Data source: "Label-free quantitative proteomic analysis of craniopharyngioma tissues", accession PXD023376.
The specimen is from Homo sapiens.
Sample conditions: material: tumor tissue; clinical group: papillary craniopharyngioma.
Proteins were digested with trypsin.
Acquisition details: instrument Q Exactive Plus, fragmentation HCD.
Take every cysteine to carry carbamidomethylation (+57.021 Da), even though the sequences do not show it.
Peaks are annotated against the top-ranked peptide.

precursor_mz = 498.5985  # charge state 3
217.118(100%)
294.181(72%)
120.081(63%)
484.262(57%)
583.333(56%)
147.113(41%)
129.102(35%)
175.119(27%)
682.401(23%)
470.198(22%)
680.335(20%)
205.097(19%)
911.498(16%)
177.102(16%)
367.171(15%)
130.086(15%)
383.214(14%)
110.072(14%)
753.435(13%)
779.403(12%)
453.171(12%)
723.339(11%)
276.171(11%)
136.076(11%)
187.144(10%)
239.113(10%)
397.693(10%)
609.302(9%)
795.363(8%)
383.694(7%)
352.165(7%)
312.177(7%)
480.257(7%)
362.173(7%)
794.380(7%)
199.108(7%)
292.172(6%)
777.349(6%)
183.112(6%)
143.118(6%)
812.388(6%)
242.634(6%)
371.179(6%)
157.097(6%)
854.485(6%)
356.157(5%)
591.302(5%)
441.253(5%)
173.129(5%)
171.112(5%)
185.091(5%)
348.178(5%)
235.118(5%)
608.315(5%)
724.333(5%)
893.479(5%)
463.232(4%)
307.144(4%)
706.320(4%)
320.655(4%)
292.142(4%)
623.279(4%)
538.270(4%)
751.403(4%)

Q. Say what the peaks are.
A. y4 at 484.262; y5 at 583.333; y1 at 175.119; y6 at 682.401; b5 at 470.198; y9 at 911.498; y3 at 383.214; imm. H at 110.072; y7 at 753.435; b5-NH3 at 453.171; b8-H2O at 723.339; b9-NH3 at 795.363; y2 at 312.177; b9-H2O at 794.380; y5^2 at 292.172; b9 at 812.388; y4^2 at 242.634; a2 at 157.097; y8 at 854.485; b4 at 356.157; b2 at 185.091; b7-NH3 at 623.279

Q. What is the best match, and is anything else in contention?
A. PSGNNLGTAVVTAHR - confident, 99%

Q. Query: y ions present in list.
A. y1, y2, y3, y4, y5, y6, y7, y8 and y9.

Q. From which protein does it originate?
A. Collagen alpha-1(VII) chain (COL7A1, Q02388), residues 1129 to 1143.

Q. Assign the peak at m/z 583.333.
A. m/z 583.333: y5, the last 5 residues (VTAHR), charge 1+.

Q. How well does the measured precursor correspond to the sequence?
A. A theoretical m/z of 498.5988 puts the error at -0.6 ppm.